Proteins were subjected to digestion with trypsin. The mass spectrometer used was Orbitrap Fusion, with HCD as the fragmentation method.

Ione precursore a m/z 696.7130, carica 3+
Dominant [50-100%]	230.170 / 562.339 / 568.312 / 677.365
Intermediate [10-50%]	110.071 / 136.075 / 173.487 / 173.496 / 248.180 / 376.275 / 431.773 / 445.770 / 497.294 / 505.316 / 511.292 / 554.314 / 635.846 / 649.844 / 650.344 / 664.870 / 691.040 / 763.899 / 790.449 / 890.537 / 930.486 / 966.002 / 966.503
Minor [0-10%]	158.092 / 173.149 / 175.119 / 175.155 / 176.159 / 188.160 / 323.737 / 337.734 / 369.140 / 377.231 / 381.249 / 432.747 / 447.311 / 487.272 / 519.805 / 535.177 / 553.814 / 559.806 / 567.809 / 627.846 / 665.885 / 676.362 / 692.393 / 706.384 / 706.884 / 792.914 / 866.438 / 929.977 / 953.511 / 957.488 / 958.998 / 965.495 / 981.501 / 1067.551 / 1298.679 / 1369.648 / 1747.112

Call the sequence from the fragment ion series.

The precursor sits at m/z 696.7130 with charge 3+, so the neutral mass is 2087.117 Da.

The y series is read from the C-terminus and starts from water plus a proton (19.018):
y1 376.275: +357.257 = K(+229.16)
y2 505.316: +129.041 = E
y3 562.339: +57.023 = G
y4 677.365: +115.026 = D
y5 790.449: +113.084 = L/I
y6 953.511: +163.062 = Y
y7 1067.551: +114.040 = N
Difference between MH+ and the last y ion: 1020.57 = a gap that this step does not resolve

The b-ion series, read from the N-terminus, with a start of 1.007 (one proton):
b(n) 890.537: +889.530 = a gap that this step does not resolve
b(n) 1298.679: +408.142 = a gap that this step does not resolve

Joining the ladders at b 890.537 and y 1067.551: 131.04 = M

Partial sequence: <889.530>MNYLDGEK[TMT6plex]. Mass does not tell L from I, so L stands for either.

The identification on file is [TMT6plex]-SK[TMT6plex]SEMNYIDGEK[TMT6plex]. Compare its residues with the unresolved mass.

Gap 889.530 -> [TMT6plex]-SK[TMT6plex]SE (889.527)
Calculated mass 2087.118 Da; observed 2087.117 Da.

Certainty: 0.99
Assigned peaks: {"136.075": "imm(Y)", "230.170": "intact tag", "337.734": "b2^2", "376.275": "y1", "381.249": "b3^2", "445.770": "b4^2", "505.316": "y2", "511.292": "b5^2", "562.339": "y3", "568.312": "b6^2", "649.844": "b7^2", "650.344": "b7^2 iso1", "677.365": "y4", "691.040": "p-NH3^3", "706.384": "b8^2", "706.884": "b8^2 iso1", "763.899": "b9^2", "790.449": "y5", "890.537": "b4", "953.511": "y6", "1067.551": "y7", "1298.679": "b7"}